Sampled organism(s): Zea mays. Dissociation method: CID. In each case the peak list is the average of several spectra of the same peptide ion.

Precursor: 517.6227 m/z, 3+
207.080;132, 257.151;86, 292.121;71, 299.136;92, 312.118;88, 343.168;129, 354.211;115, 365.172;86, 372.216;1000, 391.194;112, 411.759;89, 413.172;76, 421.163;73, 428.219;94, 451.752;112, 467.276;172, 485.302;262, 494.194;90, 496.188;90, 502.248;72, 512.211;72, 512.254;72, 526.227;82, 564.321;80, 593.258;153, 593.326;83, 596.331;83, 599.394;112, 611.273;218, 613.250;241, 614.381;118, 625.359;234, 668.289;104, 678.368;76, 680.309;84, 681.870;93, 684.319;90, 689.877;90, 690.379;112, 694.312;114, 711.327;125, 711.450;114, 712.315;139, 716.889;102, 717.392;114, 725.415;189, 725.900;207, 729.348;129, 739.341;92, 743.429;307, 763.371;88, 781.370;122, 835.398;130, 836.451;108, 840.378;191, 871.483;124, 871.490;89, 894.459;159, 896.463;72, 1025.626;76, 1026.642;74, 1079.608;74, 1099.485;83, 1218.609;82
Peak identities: 372.216 [y3]; 485.302 [y4]; 613.250 [b6]; 625.359 [y11++]; 840.378 [b8]; 725.415 [y13++]; 712.315 [b7]; 354.211 [y3-H2O]; 711.450 [y6]; 717.392 [y13-NH3++ M+1]; 694.312 [b7-H2O]; 690.379 [y12++ M+1]; 716.889 [y13-NH3++]; 684.319 [a7]; 689.877 [y12++]; 411.759 [y7-NH3++]; 526.227 [b5]; 1025.626 [y9]; 1026.642 [y9 M+1]
Proposed sequence: TAESHSVQIILPQK
Reliability: 99%
Other possibilities: none found
Mods: none
Elemental formula: C68H115N19O22
Theoretical neutral mass: 1549.8464 Da
Intensity explained: 41%
Cleavages seen: 9 of 13
Order not shown by the fragments: S4-H5, P12-K14